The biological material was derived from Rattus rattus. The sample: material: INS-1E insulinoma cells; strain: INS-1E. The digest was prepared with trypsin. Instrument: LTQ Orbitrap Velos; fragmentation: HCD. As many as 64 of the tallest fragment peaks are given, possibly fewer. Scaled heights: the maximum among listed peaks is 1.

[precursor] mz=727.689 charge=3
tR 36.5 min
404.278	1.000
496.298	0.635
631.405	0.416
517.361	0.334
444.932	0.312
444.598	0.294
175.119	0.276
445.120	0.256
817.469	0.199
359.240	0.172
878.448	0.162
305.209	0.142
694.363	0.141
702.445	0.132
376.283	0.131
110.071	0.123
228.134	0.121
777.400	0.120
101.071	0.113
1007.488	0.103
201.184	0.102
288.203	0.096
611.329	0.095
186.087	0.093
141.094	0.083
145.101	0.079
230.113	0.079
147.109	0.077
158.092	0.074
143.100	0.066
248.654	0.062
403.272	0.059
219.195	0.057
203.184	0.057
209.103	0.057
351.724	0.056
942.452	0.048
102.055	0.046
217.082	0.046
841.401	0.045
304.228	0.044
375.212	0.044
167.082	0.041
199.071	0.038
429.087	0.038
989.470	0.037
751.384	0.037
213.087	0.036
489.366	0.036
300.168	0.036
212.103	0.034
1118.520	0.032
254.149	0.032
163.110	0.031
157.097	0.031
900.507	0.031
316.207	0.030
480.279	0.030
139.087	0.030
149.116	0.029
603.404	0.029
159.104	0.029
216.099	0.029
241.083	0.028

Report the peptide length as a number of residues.
Length: 16 residues.

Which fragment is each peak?
y_1 +R at 175.119, y_2 +L at 288.203, y_3 +A at 359.240, y_4 +H at 496.298, y_4^2 at 248.654, y_5 +D at 611.329, b_1 +(+304.21)-V at 404.278, b_2 +L at 517.361, b_3 +N at 631.405, b_4 +A at 702.445, b_5 +D at 817.469, y_1-NH3 at 158.092, y_6-CH4SO at 694.363, y_7-CH4SO at 841.401, y_8-CH4SO at 942.452, b_6-H2O at 900.507, a_1 at 376.283, a_2 at 489.366, a_3 at 603.404, int. NA at 186.087, int. DT-H2O at 199.071, int. HA at 209.103, int. TQ-H2O at 212.103, int. DT at 217.082, int. LN at 228.134, int. TQ at 230.113, imm. Q at 101.071, imm. E at 102.055, imm. H at 110.071, tag ion at 305.209

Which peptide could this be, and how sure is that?
1) (+304.21)-VLNADTQETM(+15.99)M(+15.99)DHALR - high

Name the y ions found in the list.
y1, y2, y3, y4 and y5.

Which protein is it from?
Amyloid-beta A4 precursor protein-binding family A member 2 (Apba2, O35431, Rattus norvegicus), residues 441 to 456.

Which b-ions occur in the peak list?
b1, b2, b3, b4 and b5.

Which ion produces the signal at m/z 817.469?
It is b_5 at m/z 817.469: the first 5 residues (VLNAD), charge 1+.